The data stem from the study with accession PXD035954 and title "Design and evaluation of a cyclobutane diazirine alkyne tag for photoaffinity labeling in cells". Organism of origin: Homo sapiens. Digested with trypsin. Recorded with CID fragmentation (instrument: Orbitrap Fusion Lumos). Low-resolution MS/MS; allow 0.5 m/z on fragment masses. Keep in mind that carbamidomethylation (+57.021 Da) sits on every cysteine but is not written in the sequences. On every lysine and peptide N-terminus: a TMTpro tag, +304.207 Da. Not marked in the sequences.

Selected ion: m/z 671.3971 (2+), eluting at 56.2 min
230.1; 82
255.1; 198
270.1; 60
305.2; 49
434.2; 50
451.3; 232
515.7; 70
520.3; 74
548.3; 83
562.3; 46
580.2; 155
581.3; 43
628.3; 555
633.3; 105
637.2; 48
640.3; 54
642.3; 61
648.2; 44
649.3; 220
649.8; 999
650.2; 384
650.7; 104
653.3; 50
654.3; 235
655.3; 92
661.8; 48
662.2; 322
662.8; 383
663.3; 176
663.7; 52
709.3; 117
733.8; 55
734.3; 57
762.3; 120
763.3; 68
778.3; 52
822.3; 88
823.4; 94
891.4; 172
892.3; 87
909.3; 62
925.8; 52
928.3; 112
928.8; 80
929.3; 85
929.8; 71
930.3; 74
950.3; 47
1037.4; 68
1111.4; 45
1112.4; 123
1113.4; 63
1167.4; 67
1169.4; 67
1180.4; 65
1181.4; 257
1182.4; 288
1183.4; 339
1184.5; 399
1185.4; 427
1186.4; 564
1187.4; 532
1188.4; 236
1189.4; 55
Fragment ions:
y1 +K 451.3
y2 +E 580.2
y3 +E 709.3
y4 +L 822.3
b3 +GSA 520.3
b4 +L 633.3
b5 +E 762.3
b6 +E 891.4
y1-NH3 434.2
y2-H2O 562.3
a5 734.3
precursor-H2O 2+ 662.2
y2 13C 581.3
b5 13C 763.3
b6 13C 892.3
Rank 1: GSALEEK [fairly high]
Modified residues: only the fixed ones; Elemental formula: C46[13C]14H102N10[15N]4O19; Precursor mass error: -0.0 ppm; Bond coverage: 4 of 6; Order not shown by the fragments: G1-A3